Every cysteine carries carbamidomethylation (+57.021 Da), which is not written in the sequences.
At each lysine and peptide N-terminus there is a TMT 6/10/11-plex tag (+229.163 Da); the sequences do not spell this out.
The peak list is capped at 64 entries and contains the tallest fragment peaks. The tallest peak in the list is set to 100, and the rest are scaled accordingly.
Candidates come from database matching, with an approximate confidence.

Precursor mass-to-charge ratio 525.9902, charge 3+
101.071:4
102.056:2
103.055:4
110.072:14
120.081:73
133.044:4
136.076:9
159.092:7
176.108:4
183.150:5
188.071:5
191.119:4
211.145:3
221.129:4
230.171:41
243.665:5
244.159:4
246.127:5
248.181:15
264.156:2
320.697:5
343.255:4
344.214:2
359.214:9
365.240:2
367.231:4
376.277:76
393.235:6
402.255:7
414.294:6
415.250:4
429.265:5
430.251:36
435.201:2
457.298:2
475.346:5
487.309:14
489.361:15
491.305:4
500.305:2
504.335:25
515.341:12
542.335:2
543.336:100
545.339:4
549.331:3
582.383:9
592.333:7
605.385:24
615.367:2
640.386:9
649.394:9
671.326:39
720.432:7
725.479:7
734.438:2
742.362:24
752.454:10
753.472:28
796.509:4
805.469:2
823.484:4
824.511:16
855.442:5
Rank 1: EALPLAFTQK (0.99)
Theoretical neutral mass: 1574.9438 Da; Intensity explained: 66%; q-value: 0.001; Precursor neutral mass: 1574.949 Da
Assignments:
* 101.07 = imm. Q
* 102.06 = imm. E
* 120.08 = imm. F
* 183.15 = internal LP-CO
* 211.15 = internal LP
* 230.17 = whole tag
* 244.16 = y2-NH3^2+
* 359.21 = b1
* 376.28 = y1
* 402.26 = a2
* 430.25 = b2
* 487.31 = y2-NH3
* 504.34 = y2
* 515.34 = a3
* 543.34 = b3
* 605.39 = y3
* 640.39 = b4
* 725.48 = a5
* 734.44 = y4-H2O
* 752.45 = y4
* 753.47 = b5
* 796.51 = a6
* 823.48 = y5
* 824.51 = b6

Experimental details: This one is from Homo sapiens. Sample conditions: run type: fraction series; material: synovial tissue; mixed groups: rheumatoid arthritis pools and osteoarthritis pools; extract: high pH reversed-phase peptide fraction. The enzyme used for digestion was trypsin. Measured on Q Exactive (HCD).